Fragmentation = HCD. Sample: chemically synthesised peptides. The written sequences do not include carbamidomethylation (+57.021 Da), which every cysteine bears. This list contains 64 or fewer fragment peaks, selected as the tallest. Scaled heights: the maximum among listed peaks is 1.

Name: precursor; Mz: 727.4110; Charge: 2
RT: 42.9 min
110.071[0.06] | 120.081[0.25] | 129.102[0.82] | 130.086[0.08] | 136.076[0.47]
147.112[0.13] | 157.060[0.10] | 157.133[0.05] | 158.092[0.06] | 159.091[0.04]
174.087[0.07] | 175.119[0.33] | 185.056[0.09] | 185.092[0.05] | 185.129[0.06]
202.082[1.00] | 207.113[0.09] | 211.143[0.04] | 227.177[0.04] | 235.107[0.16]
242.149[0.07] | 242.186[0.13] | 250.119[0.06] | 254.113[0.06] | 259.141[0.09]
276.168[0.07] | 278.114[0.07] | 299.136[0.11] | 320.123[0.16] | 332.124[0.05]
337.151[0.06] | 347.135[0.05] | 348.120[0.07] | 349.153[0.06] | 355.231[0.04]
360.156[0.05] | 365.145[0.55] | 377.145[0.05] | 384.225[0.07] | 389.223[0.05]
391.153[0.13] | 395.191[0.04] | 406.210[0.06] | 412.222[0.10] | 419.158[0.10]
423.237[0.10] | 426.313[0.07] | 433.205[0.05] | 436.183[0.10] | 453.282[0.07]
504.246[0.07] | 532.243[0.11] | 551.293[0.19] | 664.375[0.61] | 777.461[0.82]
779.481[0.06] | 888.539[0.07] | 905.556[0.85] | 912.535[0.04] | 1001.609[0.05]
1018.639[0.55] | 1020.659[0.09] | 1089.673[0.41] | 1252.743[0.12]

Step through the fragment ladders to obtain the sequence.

At charge 2+, a precursor m/z of 727.4110 gives a neutral mass of 1452.807 Da.

y ladder, starting at 19.018 for water plus a proton, read from the C-terminus:
y1 175.119: +156.101 = R
y2 276.168: +101.049 = T
y3 423.237: +147.069 = F
y4 551.293: +128.056 = Q
y5 664.375: +113.082 = L/I
y6 777.461: +113.086 = L/I
y7 905.556: +128.095 = K
y8 1018.639: +113.083 = L/I
y9 1089.673: +71.034 = A
y10 1252.743: +163.070 = Y
Delta (MH+ - last y): 201.07 = possibly N + S

For the b series, read from the N-terminus and start from a proton (1.007):
b2 202.082: +201.075 = possibly N + S
b3 365.145: +163.063 = Y
b4 436.183: +71.038 = A

Combined: <gap 201.075>YALKLLQFTR. These steps give only the mass of each gap. L stands for leucine or isoleucine, which have the same mass.

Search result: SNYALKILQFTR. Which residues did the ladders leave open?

Gap 201.075 -> SN (201.075)
The whole peptide comes to 1452.809 Da, against 1452.807 measured.

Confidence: 99%
Peak identities:
* 175.119 = y1
* 276.168 = y2
* 423.237 = y3
* 551.293 = y4
* 664.375 = y5
* 777.461 = y6
* 905.556 = y7
* 453.282 = y7 2+
* 1018.639 = y8
* 1089.673 = y9
* 1252.743 = y10
* 202.082 = b2
* 365.145 = b3
* 436.183 = b4
* 158.092 = y1-NH3
* 259.141 = y2-NH3
* 406.210 = y3-NH3
* 1001.609 = y8-NH3
* 185.056 = b2-NH3
* 347.135 = b3-H2O
* 348.120 = b3-NH3
* 419.158 = b4-NH3
* 532.243 = b5-NH3
* 174.087 = a2
* 337.151 = a3
* 157.133 = AL-CO internal
* 185.129 = AL internal
* 207.113 = YA-CO internal
* 227.177 = IL internal
* 235.107 = YA internal
* 242.149 = LQ internal
* 242.186 = LK internal
* 250.119 = NY-CO internal
* 278.114 = NY internal
* 349.153 = NYA internal
* 355.231 = ILQ internal
* 120.081 = immonium F
* 136.076 = immonium Y